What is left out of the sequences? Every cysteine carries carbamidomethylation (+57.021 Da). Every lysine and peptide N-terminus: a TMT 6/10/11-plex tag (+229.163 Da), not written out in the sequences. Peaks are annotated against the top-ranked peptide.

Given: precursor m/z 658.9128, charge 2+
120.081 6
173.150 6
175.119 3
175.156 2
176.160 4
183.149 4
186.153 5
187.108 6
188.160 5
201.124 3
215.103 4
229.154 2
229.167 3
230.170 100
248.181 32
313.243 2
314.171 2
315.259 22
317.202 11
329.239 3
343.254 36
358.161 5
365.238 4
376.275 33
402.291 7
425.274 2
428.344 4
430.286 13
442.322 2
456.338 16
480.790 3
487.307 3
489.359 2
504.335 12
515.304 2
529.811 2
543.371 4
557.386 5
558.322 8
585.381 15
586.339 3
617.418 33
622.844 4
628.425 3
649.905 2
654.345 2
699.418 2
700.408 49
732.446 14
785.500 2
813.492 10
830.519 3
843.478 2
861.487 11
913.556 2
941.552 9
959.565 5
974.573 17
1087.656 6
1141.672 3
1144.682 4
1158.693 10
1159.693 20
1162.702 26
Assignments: y1 +K 376.275 | y2 +Q 504.335 | y3 +L 617.418 | y4 +D 732.446 | y5 +E 861.487 | y6 +L 974.573 | b1 +L 343.254 | b2 +L 456.338 | b3 +E 585.381 | b4 +D 700.408 | b5 +L 813.492 | b6 +Q 941.552 | y2-NH3 487.307 | y5-H2O 843.478 | a1 315.259 | a2 428.344 | a3 557.386 | a5 785.500 | a6 913.556 | precursor-H2O²⁺ 649.905 | internal LED 358.161 | intact tag 230.170
Peptide matches:
1) LLEDLQK: uncertain
2) ILEDLQK: uncertain
Measured neutral mass: 1315.811 Da

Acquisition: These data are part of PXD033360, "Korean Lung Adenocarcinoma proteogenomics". Sample organism: Homo sapiens. Digested with trypsin. Spectra were recorded on Q Exactive using HCD fragmentation.